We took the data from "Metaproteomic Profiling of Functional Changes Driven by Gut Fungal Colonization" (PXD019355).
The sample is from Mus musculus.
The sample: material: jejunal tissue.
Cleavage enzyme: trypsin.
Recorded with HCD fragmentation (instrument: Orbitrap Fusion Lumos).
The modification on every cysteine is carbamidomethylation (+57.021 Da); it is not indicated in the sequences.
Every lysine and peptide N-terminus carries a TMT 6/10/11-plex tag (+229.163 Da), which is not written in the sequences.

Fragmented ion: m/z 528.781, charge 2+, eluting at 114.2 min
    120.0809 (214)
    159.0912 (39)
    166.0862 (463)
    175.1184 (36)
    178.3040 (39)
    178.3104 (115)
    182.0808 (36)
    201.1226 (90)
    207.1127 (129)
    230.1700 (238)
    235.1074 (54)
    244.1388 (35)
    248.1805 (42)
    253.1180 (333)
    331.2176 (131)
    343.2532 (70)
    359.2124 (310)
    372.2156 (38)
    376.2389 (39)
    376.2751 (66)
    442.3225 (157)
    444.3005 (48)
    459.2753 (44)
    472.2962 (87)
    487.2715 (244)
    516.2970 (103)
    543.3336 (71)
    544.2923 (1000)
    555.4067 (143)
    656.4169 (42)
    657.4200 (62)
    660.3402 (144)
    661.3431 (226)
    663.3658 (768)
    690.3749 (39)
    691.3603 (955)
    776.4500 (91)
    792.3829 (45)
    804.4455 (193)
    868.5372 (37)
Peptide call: EQGFLSF (confidence 0.99)
Calculated mass: 1055.5491 Da; Matched intensity: 75%; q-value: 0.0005; From protein: ADP/ATP translocase 1 (Slc25a4, P48962); Residues: 64-70; Species: Mus musculus; Observed mass: 1055.547 Da
Annotation:
imm F	120.0809
y1	166.0862
int(LS)	201.1226
cleaved tag	230.1700
y2-H2O	235.1074
y2	253.1180
a1	331.2176
b1	359.2124
a2	459.2753
b2	487.2715
a3	516.2970
b3	544.2923
a4	663.3658
b4	691.3603
a5	776.4500
b5	804.4455